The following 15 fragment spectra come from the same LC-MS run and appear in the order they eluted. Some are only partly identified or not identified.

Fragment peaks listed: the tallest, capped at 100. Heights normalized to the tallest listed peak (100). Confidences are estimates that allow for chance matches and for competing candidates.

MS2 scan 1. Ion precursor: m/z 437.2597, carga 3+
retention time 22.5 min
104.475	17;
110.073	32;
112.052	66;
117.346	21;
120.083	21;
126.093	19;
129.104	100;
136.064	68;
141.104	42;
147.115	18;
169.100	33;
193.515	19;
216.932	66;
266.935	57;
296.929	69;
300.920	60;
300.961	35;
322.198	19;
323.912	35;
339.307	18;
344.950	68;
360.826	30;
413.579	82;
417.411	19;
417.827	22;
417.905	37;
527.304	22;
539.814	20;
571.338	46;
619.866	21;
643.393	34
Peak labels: none made
ID: unidentified

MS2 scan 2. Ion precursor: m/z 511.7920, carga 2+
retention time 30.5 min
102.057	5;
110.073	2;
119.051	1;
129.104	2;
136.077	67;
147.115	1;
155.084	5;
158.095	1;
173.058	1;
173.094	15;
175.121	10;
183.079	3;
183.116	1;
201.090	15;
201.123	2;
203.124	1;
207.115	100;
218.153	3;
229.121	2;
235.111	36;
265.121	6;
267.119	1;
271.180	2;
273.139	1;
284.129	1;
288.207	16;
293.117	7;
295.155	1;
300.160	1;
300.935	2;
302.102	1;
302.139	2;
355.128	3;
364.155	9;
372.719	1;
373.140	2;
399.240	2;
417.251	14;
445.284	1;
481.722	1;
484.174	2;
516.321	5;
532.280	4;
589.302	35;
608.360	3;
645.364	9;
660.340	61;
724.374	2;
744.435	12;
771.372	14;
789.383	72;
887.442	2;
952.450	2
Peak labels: none made
ID: no confident match

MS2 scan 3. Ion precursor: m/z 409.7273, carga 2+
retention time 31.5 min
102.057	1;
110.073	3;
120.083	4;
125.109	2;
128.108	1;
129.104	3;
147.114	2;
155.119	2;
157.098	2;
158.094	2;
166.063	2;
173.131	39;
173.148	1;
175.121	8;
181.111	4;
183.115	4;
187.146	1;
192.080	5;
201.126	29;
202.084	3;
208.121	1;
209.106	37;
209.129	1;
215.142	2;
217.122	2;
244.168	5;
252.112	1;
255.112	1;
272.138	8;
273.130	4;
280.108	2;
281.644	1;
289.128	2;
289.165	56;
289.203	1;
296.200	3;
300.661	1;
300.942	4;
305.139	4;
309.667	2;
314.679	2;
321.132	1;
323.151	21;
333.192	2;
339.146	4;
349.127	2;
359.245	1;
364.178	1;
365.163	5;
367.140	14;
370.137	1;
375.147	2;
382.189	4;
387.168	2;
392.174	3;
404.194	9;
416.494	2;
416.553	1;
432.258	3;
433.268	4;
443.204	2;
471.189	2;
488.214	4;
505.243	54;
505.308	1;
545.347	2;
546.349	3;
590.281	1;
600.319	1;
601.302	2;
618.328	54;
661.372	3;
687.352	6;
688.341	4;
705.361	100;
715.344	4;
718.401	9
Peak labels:
175.121,y1 +R
289.165,y2 +N
404.194,y3 +D
505.243,y4 +T
618.328,y5 +I
309.667,y5++
705.361,y6 +S
201.126,b2 +IS
158.094,y1-NH3
272.138,y2-NH3
387.168,y3-NH3
488.214,y4-NH3
600.319,y5-H2O
601.302,y5-NH3
300.661,y5-H2O++
687.352,y6-H2O
688.341,y6-NH3
183.115,b2-H2O
296.200,b3-H2O
173.131,a2
187.146,internal IT-CO
215.142,internal IT
ID: ISITDNR
Est. probability: 0.98
Not ruled out: none
Calculated mass: 817.4294 Da
Mass error: +13.0 ppm
Matched intensity: 66%
Bonds covered: 6 of 6
Stretches of unproven order: none

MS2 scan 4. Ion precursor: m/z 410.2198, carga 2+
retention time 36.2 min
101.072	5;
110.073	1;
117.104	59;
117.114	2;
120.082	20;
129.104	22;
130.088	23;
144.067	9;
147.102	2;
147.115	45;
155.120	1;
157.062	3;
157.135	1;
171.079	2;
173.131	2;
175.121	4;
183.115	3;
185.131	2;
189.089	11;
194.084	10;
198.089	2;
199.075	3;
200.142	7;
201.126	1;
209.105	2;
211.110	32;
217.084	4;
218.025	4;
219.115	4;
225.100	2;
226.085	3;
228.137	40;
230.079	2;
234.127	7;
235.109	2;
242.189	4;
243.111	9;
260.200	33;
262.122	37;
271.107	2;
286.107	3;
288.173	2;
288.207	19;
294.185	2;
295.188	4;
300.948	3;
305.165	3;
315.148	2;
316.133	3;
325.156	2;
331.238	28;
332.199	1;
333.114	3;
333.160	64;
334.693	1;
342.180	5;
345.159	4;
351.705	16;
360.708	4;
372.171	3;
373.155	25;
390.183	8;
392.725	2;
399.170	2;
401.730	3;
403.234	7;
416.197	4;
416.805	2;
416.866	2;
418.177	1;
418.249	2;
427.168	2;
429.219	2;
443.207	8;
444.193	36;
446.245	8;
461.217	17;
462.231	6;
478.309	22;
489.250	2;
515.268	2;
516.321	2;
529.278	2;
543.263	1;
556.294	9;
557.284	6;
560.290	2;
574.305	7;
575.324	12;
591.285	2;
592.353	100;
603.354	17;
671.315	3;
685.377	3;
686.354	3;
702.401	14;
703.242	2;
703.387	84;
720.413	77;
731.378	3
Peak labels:
175.121,y1 +R
288.207,y2 +L
403.234,y3 +D
516.321,y4 +I
603.354,y5 +S
217.084,b2 +ES
199.075,b2-H2O
286.107,b3-H2O
189.089,a2
ID: ESSIDLR
Est. probability: 0.60
Not ruled out: none
Apparently also in the isolation window: VQNFAIK (2+, m/z 410.25): y1 147.115, b2 228.137, y2 260.200, y3 331.238, b3 342.180, y4 478.309, b4 489.250, b5 560.290, y5 592.353, y6 720.413

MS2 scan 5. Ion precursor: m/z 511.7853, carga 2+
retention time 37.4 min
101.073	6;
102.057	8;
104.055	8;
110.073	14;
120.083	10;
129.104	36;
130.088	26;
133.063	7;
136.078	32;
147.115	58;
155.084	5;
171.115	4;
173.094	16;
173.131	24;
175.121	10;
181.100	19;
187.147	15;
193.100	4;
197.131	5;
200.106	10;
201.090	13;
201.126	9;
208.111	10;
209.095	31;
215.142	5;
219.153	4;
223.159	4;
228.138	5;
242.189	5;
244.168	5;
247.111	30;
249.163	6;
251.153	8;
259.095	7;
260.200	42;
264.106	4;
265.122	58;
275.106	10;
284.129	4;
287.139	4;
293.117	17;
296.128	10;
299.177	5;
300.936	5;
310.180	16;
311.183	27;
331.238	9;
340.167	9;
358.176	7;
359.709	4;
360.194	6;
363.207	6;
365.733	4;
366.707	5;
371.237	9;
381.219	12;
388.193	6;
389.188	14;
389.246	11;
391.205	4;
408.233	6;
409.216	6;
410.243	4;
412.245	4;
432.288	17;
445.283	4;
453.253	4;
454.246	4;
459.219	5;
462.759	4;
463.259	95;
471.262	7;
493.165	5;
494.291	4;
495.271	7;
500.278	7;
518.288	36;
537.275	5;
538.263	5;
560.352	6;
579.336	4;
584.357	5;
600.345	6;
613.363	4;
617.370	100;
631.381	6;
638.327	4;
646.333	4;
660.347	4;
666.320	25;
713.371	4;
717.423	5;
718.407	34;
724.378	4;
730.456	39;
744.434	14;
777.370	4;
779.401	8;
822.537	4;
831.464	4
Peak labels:
147.115,y1 +K
260.200,y2 +L
331.238,y3 +A
432.288,y4 +T
560.352,y5 +Q
617.370,y6 +G
730.456,y7 +I
365.733,y7++
293.117,b2 +EY
129.104,y1-H2O
130.088,y1-NH3
242.189,y2-H2O
600.345,y6-NH3
275.106,b2-H2O
388.193,b3-H2O
102.057,a1
265.122,a2
287.139,internal GQT
299.177,internal IGQ
358.176,internal GQTA
101.073,Q immonium
136.078,Y immonium
ID: EYIGQTALK
Est. probability: 0.95
Not ruled out: none
Calculated mass: 1021.5444 Da
Mass error: +11.4 ppm
Matched intensity: 39%
Bonds covered: 7 of 8
Stretches of unproven order: E1-Y2

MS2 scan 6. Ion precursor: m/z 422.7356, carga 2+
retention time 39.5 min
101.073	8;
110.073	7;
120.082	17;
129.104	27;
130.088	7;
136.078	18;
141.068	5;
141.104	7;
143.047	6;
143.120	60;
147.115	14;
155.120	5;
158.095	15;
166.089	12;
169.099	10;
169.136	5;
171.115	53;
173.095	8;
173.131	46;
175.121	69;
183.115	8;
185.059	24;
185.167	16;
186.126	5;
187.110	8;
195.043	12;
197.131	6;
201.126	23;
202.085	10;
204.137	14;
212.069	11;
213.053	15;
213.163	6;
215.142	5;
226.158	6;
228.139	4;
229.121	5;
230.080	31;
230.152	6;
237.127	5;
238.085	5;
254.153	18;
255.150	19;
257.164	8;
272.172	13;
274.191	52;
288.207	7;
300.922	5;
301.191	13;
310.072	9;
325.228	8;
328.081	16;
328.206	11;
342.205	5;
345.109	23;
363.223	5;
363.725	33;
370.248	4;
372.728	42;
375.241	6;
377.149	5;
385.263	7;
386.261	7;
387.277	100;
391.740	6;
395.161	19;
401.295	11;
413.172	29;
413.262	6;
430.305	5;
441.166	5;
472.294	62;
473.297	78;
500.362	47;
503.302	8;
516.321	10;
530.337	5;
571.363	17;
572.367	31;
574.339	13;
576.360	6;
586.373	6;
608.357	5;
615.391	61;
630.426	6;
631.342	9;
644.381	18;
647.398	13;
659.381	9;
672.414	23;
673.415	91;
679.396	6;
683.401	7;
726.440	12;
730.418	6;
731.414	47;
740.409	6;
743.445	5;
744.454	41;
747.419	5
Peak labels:
175.121,y1 +R
274.191,y2 +V
387.277,y3 +L
500.362,y4 +L
615.391,y5 +D
230.080,b2 +DN
345.109,b3 +D
158.095,y1-NH3
257.164,y2-NH3
370.248,y3-NH3
212.069,b2-H2O
213.053,b2-NH3
328.081,b3-NH3
441.166,b4-NH3
202.085,a2
342.205,internal DLL
ID: DNDLLVR
Est. probability: 0.80
Not ruled out: none
Apparently also in the isolation window: VATVSLPR (2+, m/z 421.76): b2 171.115, y3 385.263, y4 472.294, y5 571.363, y6 672.414

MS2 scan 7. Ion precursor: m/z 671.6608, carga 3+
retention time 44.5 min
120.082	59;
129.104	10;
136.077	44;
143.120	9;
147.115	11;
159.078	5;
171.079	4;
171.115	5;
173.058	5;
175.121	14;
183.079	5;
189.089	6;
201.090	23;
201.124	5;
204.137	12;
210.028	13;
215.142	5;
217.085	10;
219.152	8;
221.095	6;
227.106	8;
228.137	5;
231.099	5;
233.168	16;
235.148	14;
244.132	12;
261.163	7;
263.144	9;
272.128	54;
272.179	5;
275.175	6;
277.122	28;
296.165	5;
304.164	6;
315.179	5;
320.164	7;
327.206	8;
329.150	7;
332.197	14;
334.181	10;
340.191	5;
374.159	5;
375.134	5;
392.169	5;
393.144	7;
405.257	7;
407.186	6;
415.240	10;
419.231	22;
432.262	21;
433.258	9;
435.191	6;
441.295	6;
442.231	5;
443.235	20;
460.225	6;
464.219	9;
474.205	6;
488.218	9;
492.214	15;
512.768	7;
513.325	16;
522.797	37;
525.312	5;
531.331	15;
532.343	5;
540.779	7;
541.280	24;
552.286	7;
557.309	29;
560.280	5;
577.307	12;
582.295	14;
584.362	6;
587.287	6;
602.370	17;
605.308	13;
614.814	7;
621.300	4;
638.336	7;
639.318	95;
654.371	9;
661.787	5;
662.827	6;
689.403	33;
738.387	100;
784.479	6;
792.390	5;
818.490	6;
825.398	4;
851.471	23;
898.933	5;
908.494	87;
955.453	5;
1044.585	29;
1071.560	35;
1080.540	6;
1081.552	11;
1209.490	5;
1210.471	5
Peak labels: none made
ID: unassigned

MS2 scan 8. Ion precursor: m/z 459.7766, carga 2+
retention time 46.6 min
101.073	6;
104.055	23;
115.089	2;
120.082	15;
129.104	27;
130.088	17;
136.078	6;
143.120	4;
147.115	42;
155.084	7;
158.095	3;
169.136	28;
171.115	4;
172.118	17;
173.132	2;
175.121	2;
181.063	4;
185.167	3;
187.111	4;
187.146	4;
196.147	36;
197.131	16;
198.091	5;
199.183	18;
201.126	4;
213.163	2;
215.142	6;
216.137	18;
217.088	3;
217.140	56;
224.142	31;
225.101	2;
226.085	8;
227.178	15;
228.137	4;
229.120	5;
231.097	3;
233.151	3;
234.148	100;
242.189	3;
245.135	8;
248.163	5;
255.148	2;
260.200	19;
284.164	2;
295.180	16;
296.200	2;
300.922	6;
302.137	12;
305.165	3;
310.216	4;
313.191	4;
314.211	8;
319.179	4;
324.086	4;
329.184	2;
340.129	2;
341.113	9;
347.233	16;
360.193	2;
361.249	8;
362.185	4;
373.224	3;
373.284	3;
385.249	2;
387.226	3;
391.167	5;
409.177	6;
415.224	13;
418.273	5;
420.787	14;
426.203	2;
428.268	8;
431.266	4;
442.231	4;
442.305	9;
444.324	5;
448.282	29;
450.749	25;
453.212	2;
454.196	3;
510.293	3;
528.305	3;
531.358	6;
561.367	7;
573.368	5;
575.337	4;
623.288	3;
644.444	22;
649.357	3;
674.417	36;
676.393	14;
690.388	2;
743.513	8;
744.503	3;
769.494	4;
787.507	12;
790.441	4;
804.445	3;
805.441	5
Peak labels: none made
ID: no confident match

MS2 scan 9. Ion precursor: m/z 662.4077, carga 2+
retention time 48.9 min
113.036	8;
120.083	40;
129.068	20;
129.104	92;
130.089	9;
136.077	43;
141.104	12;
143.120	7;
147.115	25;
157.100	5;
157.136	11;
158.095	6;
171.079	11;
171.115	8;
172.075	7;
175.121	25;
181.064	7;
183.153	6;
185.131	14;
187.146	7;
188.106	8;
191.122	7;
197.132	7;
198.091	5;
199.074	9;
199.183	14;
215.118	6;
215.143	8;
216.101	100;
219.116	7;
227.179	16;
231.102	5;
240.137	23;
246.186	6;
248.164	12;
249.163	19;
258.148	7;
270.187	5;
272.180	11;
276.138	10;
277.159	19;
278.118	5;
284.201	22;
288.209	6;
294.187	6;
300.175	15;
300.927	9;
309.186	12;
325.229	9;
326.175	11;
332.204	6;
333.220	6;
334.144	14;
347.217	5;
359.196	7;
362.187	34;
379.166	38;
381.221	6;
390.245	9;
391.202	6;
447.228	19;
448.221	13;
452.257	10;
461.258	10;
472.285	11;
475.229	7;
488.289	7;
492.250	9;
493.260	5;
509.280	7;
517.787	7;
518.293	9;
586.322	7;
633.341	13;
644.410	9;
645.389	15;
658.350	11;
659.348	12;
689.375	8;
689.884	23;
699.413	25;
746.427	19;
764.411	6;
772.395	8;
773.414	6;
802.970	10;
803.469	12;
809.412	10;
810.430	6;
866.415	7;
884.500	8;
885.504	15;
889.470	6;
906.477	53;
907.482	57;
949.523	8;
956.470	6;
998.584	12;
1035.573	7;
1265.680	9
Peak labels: none made
ID: unassigned

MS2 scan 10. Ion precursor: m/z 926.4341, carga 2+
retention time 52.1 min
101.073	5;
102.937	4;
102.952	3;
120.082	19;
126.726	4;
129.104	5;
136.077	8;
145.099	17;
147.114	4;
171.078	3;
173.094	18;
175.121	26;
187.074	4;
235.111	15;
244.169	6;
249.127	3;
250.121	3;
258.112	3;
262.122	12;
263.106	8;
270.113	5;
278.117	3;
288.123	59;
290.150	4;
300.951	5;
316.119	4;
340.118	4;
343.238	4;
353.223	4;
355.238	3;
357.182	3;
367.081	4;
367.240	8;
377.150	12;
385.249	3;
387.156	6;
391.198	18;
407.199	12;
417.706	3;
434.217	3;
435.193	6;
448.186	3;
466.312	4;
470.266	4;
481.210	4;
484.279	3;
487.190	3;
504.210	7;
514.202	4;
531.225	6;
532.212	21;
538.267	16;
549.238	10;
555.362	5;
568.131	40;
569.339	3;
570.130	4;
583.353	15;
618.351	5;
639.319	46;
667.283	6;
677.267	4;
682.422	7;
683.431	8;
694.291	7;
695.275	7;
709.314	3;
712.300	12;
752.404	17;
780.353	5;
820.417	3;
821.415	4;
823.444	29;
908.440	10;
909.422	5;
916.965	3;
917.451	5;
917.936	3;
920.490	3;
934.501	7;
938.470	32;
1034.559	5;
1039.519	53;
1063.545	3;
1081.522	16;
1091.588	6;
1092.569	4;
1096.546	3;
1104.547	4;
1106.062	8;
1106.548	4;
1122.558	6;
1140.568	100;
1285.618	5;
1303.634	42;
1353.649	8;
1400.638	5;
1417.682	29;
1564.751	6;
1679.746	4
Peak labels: none made
ID: no confident match

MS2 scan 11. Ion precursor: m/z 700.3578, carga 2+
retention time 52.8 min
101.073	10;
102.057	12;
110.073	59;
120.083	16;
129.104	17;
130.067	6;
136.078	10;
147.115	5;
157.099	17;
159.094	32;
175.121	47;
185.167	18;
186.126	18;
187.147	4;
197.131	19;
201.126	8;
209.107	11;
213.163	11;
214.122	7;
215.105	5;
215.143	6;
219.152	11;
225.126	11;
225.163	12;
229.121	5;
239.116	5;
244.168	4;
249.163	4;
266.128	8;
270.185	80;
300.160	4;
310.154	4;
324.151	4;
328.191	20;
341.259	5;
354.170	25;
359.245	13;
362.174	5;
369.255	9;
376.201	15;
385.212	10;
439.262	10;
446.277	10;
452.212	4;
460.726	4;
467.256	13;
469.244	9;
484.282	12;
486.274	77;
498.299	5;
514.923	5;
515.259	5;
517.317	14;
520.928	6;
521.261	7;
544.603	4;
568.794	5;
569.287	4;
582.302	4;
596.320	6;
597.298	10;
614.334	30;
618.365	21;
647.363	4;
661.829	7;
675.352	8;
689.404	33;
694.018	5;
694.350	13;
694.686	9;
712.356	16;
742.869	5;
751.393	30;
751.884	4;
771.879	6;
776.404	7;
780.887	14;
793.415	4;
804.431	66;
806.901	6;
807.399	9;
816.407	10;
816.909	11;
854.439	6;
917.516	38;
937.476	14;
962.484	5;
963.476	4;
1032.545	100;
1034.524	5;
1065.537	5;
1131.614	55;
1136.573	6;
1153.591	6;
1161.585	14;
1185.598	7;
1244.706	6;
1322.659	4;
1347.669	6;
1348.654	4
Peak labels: none made
ID: no peptide assigned

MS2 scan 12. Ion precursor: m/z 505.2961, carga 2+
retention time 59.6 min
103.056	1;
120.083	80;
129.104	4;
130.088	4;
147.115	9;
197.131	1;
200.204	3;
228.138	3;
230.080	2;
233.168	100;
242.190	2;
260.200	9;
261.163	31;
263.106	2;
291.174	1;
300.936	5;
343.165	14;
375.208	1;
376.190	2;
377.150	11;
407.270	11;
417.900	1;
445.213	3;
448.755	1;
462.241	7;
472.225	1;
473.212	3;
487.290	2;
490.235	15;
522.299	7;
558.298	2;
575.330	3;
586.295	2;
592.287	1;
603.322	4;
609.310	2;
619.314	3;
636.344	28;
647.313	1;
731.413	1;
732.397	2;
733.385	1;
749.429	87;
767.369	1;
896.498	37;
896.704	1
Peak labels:
147.115,y1 +K
260.200,y2 +L
407.270,y3 +F
522.299,y4 +D
636.344,y5 +N
749.429,y6 +L
896.498,y7 +F
448.755,y7++
261.163,b2 +LF
603.322,b5 +LND
129.104,y1-H2O
130.088,y1-NH3
242.190,y2-H2O
619.314,y5-NH3
731.413,y6-H2O
732.397,y6-NH3
586.295,b5-NH3
233.168,a2
575.330,a5
228.138,internal LN
230.080,internal ND
263.106,internal DF
343.165,internal LND
375.208,internal FLN
376.190,internal DFL
377.150,internal NDF
490.235,internal FLND
120.083,F immonium
ID: LFLNDFLK
Est. probability: 0.99
Not ruled out: none
Calculated mass: 1008.5644 Da
Mass error: +13.1 ppm
Matched intensity: 93%
Bonds covered: 7 of 7
Stretches of unproven order: none

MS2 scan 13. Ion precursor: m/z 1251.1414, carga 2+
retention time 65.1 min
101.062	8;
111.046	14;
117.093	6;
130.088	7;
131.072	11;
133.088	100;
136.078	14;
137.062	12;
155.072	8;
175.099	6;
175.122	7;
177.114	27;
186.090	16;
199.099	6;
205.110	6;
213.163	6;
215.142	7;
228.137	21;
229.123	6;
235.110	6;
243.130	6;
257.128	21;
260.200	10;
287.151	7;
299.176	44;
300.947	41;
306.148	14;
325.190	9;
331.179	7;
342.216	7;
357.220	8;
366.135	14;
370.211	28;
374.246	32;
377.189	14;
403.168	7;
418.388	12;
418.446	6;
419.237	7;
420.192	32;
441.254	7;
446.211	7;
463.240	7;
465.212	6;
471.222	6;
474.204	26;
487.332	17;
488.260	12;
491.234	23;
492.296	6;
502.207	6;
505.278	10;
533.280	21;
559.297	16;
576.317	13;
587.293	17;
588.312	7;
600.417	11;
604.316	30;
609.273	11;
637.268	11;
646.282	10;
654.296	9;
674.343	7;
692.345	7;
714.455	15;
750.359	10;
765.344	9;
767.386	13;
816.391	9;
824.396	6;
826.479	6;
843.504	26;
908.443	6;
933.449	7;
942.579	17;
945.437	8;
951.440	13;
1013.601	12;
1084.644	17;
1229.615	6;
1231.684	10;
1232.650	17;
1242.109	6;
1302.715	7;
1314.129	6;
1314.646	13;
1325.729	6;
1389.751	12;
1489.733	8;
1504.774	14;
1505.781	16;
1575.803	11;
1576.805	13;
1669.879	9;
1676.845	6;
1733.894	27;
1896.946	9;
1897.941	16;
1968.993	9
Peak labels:
260.200,y2 +IK
374.246,y3 +N
487.332,y4 +L
600.417,y5 +L
714.455,y6 +N
843.504,y7 +E
942.579,y8 +V
1013.601,y9 +A
1084.644,y10 +A
1231.684,y11 +M[Oxidation]
1302.715,y12 +A
1389.751,y13 +S
1504.774,y14 +D
1575.803,y15 +A
1676.845,y16 +T
1733.894,y17 +G
1896.946,y18 +Y
228.137,b2 +IN
299.176,b3 +A
370.211,b4 +A
533.280,b5 +Y
604.316,b6 +A
767.386,b7 +Y
824.396,b8 +G
130.088,y1-NH3
357.220,y3-NH3
826.479,y7-NH3
587.293,b6-NH3
750.359,b7-NH3
342.216,a4
576.317,a6
1242.109,precursor-NH3++
257.128,internal NAA
306.148,internal AAY
420.192,internal NAAY
136.078,Y immonium
1505.781,y14 iso1
1576.805,y15 iso1
1897.941,y18 iso1
ID: INAAYAYGTADSAM[Oxidation]AAVENLLNIK at M+1
Est. probability: 0.90
Not ruled out: none
Calculated mass: 2499.2315 Da
Matched intensity: 47%
Bonds covered: 21 of 23
Stretches of unproven order: I1-N2, I23-K24

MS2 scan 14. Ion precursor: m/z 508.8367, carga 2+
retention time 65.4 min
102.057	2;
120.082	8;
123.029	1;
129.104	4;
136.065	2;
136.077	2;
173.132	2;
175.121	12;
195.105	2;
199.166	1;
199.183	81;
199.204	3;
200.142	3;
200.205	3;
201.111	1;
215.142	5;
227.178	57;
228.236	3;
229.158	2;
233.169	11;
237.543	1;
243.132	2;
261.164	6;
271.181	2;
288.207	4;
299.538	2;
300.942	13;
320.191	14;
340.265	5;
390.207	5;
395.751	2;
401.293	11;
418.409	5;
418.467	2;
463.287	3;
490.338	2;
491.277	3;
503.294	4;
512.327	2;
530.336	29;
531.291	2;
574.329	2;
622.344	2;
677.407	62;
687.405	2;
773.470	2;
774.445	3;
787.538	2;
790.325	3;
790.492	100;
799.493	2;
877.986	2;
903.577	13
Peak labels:
175.121,y1 +R
288.207,y2 +L
401.293,y3 +I
530.336,y4 +E
677.407,y5 +F
790.492,y6 +L
395.751,y6++
903.577,y7 +L
227.178,b2 +LL
340.265,b3 +L
271.181,y2-NH3
512.327,y4-H2O
773.470,y6-NH3
199.183,a2
233.169,internal LF-CO
261.164,internal LF
390.207,internal LFE
503.294,internal LLFE
102.057,E immonium
120.082,F immonium
ID: LLLFEILR
Est. probability: 0.99
Not ruled out: none
Calculated mass: 1015.6430 Da
Mass error: +15.6 ppm
Matched intensity: 81%
Bonds covered: 7 of 7
Stretches of unproven order: none

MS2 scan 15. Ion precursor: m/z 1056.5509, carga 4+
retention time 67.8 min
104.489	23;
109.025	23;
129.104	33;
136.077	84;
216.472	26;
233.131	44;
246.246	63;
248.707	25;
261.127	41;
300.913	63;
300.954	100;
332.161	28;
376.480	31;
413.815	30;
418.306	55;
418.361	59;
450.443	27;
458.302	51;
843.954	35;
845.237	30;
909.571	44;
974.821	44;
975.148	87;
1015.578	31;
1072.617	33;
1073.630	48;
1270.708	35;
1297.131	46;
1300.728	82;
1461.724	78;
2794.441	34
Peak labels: none made
ID: unidentified

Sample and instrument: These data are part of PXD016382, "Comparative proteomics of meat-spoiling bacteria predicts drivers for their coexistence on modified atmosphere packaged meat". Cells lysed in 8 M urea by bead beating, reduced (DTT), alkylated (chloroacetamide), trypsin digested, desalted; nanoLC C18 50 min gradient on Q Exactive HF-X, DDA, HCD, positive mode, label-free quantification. Recorded for this sample: material: bacterial cells; medium: meat simulation medium; time: exponential growth phase. Peptides were generated by digestion with trypsin. Note that the data were acquired on Q Exactive HF-X with HCD fragmentation.